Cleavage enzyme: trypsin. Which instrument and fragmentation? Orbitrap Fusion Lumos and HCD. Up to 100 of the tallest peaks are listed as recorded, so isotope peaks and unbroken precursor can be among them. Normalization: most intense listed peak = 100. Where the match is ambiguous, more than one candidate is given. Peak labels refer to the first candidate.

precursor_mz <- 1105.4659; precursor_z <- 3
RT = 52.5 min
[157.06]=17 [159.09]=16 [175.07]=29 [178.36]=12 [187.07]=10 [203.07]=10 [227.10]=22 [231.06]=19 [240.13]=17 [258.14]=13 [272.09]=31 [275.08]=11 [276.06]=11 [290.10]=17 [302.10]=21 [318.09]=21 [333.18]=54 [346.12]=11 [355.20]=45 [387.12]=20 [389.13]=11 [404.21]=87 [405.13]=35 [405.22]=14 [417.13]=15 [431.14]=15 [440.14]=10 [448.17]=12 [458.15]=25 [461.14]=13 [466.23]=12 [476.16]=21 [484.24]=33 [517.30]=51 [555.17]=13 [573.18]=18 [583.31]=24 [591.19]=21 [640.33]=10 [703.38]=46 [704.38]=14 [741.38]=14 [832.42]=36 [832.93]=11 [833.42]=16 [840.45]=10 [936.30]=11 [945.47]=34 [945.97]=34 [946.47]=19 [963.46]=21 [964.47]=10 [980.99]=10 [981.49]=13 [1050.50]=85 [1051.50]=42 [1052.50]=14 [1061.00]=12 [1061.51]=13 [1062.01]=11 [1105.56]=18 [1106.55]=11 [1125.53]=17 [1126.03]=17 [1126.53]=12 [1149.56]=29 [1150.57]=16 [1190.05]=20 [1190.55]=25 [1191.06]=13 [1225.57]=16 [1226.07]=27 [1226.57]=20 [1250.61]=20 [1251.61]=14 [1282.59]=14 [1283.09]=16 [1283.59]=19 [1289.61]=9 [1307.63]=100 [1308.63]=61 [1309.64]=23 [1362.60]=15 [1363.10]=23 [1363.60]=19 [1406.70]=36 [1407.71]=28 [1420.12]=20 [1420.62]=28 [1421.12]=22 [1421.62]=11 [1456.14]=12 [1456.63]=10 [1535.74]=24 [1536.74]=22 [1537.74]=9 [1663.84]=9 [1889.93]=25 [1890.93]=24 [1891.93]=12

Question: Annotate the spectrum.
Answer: {"333.18": "y3 +GEK", "404.21": "y4 +A", "517.30": "y5 +L", "703.38": "y6 +W", "832.42": "y7 +E", "963.46": "y8 +M", "1050.50": "y9 +S", "1149.56": "y10 +V", "1250.61": "y11 +T", "1307.63": "y12 +G", "1406.70": "y13 +V", "1535.74": "y14 +E", "1663.84": "y15 +K", "1889.93": "y17 +PE", "945.47": "y17 2+", "980.99": "y18 2+ +A", "1061.00": "y19 2+ +C(+57.02)", "1125.53": "y20 2+ +E", "1190.05": "y21 2+ +E", "1225.57": "y22 2+ +A", "1282.59": "y23 2+ +N", "1362.60": "y24 2+ +C(+57.02)", "1420.12": "y25 2+ +D", "175.07": "b2 +SS", "290.10": "b3 +D", "405.13": "b4 +D", "476.16": "b5 +A", "591.19": "b6 +D", "936.30": "b9 +C(+57.02)NA", "258.14": "y2-H2O", "1289.61": "y12-H2O", "157.06": "b2-H2O", "272.09": "b3-H2O", "387.12": "b4-H2O", "458.15": "b5-H2O", "573.18": "b6-H2O", "448.17": "a5", "187.07": "DA internal", "203.07": "SD internal", "227.10": "PE internal", "231.06": "DD internal", "275.08": "C(+57.02)N internal", "276.06": "DC(+57.02) internal", "302.10": "DDA internal", "318.09": "SDD internal", "346.12": "C(+57.02)NA internal", "355.20": "PEK internal", "389.13": "SDDA internal", "417.13": "DDAD internal", "461.14": "ADC(+57.02)N internal", "484.24": "PEKE internal", "583.31": "PEKEV internal", "640.33": "PEKEVG internal", "159.09": "Imm-W", "405.22": "y4 M+1", "704.38": "y6 M+1", "833.42": "y7 M+1", "945.97": "y17 2+ M+1", "946.47": "y17 2+ M+2", "964.47": "y8 M+1", "981.49": "y18 2+ M+1", "1051.50": "y9 M+1", "1052.50": "y9 M+2", "1061.51": "y19 2+ M+1", "1062.01": "y19 2+ M+2", "1126.03": "y20 2+ M+1", "1126.53": "y20 2+ M+2", "1150.57": "y10 M+1", "1190.55": "y21 2+ M+1", "1191.06": "y21 2+ M+2", "1226.07": "y22 2+ M+1", "1226.57": "y22 2+ M+2", "1251.61": "y11 M+1", "1283.09": "y23 2+ M+1", "1283.59": "y23 2+ M+2", "1308.63": "y12 M+1", "1309.64": "y12 M+2", "1363.10": "y24 2+ M+1", "1363.60": "y24 2+ M+2", "1407.71": "y13 M+1", "1420.62": "y25 2+ M+1", "1421.12": "y25 2+ M+2", "1421.62": "y25 2+ M+3", "1536.74": "y14 M+1", "1537.74": "y14 M+2", "1890.93": "y17 M+1", "1891.93": "y17 M+2"}

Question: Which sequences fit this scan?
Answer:
1. SSDDADC(+57.02)NAEEC(+57.02)APEKEVGTVSMEWLAGEK - 99%

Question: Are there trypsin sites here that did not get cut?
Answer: The chain stayed uncut after K16, which makes 1.